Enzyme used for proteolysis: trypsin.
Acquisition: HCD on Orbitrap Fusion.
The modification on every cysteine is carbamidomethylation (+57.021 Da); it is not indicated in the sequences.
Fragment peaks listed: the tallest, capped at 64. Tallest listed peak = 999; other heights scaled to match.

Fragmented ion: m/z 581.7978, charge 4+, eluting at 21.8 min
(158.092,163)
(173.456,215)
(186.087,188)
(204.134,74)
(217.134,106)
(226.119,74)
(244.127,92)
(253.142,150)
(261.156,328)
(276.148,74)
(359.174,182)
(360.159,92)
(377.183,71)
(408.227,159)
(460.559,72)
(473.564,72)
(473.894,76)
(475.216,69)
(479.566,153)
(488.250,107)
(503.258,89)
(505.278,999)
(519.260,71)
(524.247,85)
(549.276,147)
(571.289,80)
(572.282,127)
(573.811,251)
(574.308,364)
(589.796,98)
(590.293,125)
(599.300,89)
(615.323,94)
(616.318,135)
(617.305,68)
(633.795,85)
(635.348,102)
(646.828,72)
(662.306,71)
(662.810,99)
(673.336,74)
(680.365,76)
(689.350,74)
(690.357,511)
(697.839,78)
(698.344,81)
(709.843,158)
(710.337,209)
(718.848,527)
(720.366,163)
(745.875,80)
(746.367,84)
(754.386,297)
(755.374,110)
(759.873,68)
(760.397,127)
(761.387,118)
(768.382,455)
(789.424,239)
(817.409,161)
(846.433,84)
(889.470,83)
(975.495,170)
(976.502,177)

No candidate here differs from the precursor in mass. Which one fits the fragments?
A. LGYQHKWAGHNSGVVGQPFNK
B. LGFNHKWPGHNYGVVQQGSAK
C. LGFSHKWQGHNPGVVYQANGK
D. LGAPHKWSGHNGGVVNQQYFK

LGYQHKWAGHNSGVVGQPFNK, candidate A.

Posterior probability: 0.99
Identified fragments:
GQ-CO internal: 158.092
GQ internal: 186.087
QP internal: 226.119
y2-NH3: 244.127
y4++: 253.142
y2: 261.156
PFN internal: 359.174
y3: 408.227
b12+++: 460.559
b13+++: 479.566
y4-NH3: 488.250
y4: 505.278
b10++: 589.796
b10++ 13C: 590.293
b5: 599.300
y5-NH3: 616.318
b11++: 646.828
y6-NH3: 673.336
y6: 690.357
y14-NH3++: 697.839
y14-NH3++ 13C: 698.344
b13-H2O++: 709.843
b13-NH3++: 710.337
b13++: 718.848
b14-NH3++: 759.873
b14++: 768.382
y7: 789.424
b16++: 846.433